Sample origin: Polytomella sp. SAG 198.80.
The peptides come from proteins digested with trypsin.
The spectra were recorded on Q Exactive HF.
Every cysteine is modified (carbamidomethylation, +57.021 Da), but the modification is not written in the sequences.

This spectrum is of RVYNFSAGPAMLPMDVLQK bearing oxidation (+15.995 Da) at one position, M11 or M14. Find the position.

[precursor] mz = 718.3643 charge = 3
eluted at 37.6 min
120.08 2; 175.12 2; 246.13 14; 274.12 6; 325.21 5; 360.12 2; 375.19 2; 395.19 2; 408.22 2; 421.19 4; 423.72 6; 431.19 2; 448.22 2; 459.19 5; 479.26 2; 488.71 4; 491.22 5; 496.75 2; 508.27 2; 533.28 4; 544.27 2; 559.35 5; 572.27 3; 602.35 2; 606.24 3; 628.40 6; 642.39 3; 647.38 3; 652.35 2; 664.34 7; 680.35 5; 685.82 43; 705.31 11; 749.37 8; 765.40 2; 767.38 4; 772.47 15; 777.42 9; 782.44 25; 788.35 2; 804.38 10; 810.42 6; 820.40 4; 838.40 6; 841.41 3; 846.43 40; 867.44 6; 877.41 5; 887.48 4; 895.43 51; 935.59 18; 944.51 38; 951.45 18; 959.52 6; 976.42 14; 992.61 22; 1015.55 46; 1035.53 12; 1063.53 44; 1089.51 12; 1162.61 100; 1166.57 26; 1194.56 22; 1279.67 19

RVYNFSAGPAMLPM[Oxidation]DVLQK, modified at M14. Localization to M14 is in line with y7++ at 423.72, y7+ at 846.43 and b11+ at 1194.56; localization to M11 is not.

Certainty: 99%
Assigned peaks:
ion	m/z
y5+	602.35
y7+	846.43
y7++	423.72
y8+	959.52
b4+	533.28
b5+	680.35
b6+	767.38
b8+	895.43
b8++	448.22
b9++	496.75
b10+	1063.53
b11+	1194.56
y7-CH4SO+	782.44
b2-NH3++	120.08
b6-H2O+	749.37
b6-H2O++	375.19
b7-H2O+	820.40
b8-H2O+	877.41
a5+	652.35
a8+	867.44
a10+	1035.53
a11+	1166.57
int. PM[Oxidation]D	360.12
int. PM[Oxidation]DV	459.19
int. PM[Oxidation]DVL	572.27